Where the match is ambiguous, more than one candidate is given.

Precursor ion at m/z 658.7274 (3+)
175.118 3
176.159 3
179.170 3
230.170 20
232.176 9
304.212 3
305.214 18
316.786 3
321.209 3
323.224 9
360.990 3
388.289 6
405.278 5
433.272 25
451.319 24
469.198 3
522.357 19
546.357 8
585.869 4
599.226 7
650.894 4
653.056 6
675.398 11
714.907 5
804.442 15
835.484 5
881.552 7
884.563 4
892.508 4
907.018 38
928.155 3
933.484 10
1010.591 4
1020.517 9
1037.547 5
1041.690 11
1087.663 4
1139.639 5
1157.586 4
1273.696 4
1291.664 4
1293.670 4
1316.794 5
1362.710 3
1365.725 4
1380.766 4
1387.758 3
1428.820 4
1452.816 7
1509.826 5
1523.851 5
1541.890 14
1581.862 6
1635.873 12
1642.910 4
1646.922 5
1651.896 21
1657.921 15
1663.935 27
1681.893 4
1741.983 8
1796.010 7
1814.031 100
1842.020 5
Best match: [TMTpro]-QLEEESK[TMTpro]AK[TMTpro]
Probability: 0.99
Could also be: none in contention
PTMs: a TMTpro tag on the N-terminus, a TMTpro tag on K7 and a TMTpro tag on K9 | Error: -0.6 ppm | Share of listed intensity explained: 33% | Bonds covered: 8 of 8 | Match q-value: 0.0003 | Neutral mass: 1973.160 Da | Residues whose order the peaks leave open: none
Ion assignments: intact tag 305.214 | a1 405.278 | b1 433.272 | y1 451.319 | y2 522.357 | b2 546.357 | y5++ 585.869 | prec-NH3+++ 653.056 | b3 675.398 | y7++ 714.907 | b4 804.442 | b5 933.484 | b6 1020.517 | y4 1041.690 | y7 1428.820 | b7 1452.816 | b8 1523.851 | y8 1541.890

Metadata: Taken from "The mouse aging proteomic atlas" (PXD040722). The analysed material came from Mus musculus. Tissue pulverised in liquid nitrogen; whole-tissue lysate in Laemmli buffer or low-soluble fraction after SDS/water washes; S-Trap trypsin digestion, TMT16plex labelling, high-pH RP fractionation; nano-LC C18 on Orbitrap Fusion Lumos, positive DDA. Experimental condition: strain: C57BL/6J; genotype: wild type; mixed in run: ages 6, 15, 24 and 30 months. Proteins were digested with trypsin. Source instrument: Orbitrap Fusion Lumos.